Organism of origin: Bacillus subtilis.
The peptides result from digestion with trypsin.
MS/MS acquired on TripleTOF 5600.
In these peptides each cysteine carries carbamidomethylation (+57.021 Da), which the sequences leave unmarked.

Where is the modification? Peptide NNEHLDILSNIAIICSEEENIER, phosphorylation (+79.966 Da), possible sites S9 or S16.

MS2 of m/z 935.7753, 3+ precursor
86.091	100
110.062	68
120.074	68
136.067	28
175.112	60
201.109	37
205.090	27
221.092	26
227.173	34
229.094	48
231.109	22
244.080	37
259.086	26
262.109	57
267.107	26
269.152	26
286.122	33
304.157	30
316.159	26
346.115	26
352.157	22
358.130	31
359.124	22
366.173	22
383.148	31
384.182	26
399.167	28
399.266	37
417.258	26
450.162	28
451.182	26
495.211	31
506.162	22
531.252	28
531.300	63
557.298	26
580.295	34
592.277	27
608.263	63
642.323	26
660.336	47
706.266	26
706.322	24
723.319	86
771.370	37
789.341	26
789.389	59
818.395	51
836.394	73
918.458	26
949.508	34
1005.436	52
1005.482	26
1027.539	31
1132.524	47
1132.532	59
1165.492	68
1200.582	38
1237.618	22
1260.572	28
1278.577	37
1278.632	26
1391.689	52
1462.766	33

It is on S9, making the peptide NNEHLDILS(+79.97)NIAIICSEEENIER. Localization to S9 is in line with y_8 at 1005.436, y_9 at 1165.492 and y_10 at 1278.577; localization to S16 is not.

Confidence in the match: confident
What each peak is: 304.157 y_2 | 531.300 y_4 | 660.336 y_5 | 789.389 y_6 | 1005.436 y_8 | 1165.492 y_9 | 1278.577 y_10 | 229.094 b_2 | 358.130 b_3 | 723.319 b_6 | 836.394 b_7 | 642.323 y_5-H2O | 771.370 y_6-H2O | 1260.572 y_10-H2O | 706.266 b_6-NH3 | 818.395 b_7-H2O | 1132.532 b_10-H3PO4 | 506.162 internal CSEE